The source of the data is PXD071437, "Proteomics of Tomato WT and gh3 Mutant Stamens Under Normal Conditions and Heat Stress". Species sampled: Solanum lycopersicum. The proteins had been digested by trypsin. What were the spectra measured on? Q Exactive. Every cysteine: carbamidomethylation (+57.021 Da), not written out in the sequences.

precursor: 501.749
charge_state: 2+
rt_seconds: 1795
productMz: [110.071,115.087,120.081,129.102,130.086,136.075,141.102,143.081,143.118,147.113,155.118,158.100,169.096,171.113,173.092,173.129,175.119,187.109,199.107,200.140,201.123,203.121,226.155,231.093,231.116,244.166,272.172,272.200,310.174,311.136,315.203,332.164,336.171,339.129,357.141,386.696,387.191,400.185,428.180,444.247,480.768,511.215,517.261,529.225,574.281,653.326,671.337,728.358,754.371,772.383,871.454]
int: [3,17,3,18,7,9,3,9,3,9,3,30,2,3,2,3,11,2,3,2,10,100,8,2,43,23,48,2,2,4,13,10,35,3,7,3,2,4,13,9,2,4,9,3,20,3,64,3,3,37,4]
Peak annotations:
| m/z | ion |
|---|---|
| 147.113 | y1+ |
| 244.166 | y2+ |
| 315.203 | y3+ |
| 517.261 | y5+ |
| 574.281 | y6+ |
| 671.337 | y7+ |
| 336.171 | y7++ |
| 772.383 | y8+ |
| 386.696 | y8++ |
| 871.454 | y9+ |
| 231.116 | b2+ |
| 332.164 | b3+ |
| 129.102 | y1-H2O+ |
| 130.086 | y1-NH3+ |
| 226.155 | y2-H2O+ |
| 653.326 | y7-H2O+ |
| 754.371 | y8-H2O+ |
| 203.121 | a2+ |
| 141.102 | internal-AP-CO |
| 169.096 | internal-AP |
| 171.113 | internal-TP-CO |
| 173.129 | internal-VT-CO |
| 199.107 | internal-TP |
| 201.123 | internal-VT |
| 357.141 | internal-PGSD |
| 428.180 | internal-PGSDA |
Leading candidate: MVTPGSDAPK, 0.99
Molecular formula: C42H71N11O15S
Taxon: Solanum lycopersicum
Observed mass: 1001.483 Da
Termini: one end was not made by the enzyme
Order taken from the database: S6-D7